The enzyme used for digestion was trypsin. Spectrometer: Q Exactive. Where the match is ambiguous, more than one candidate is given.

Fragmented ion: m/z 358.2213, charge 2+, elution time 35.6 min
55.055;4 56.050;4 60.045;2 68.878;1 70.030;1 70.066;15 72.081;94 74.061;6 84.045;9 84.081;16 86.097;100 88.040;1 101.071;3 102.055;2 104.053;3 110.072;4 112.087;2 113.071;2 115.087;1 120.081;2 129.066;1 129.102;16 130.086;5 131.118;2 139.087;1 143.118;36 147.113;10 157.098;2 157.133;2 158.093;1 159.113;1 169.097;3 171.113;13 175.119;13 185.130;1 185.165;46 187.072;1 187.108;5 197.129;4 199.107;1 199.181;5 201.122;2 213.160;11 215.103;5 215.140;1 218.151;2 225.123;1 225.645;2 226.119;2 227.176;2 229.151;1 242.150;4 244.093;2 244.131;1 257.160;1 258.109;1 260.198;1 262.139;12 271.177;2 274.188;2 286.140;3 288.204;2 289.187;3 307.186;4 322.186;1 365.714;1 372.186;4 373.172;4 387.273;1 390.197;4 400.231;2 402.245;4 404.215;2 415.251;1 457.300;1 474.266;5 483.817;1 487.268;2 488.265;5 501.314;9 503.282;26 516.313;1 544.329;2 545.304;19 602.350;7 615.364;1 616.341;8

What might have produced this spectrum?
LVVDAAK (confidence 0.99)

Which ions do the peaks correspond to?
[(72.081, "immonium V"), (84.081, "immonium K-NH3"), (86.097, "immonium L/I"), (88.040, "immonium D"), (129.102, "y1-H2O"), (130.086, "y1-NH3"), (147.113, "y1"), (185.165, "a2"), (187.072, "DA internal"), (187.108, "VD-CO internal"), (201.122, "y2-NH3"), (213.160, "b2"), (215.103, "VD internal"), (218.151, "y2"), (258.109, "DAA internal"), (271.177, "y3-H2O"), (286.140, "VDA internal"), (289.187, "y3"), (404.215, "y4"), (503.282, "y5"), (602.350, "y6")]

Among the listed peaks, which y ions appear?
y1, y2, y3, y4, y5 and y6.

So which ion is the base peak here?
Ion immonium L/I is the peak at m/z 86.097: the immonium ion of leucine or isoleucine.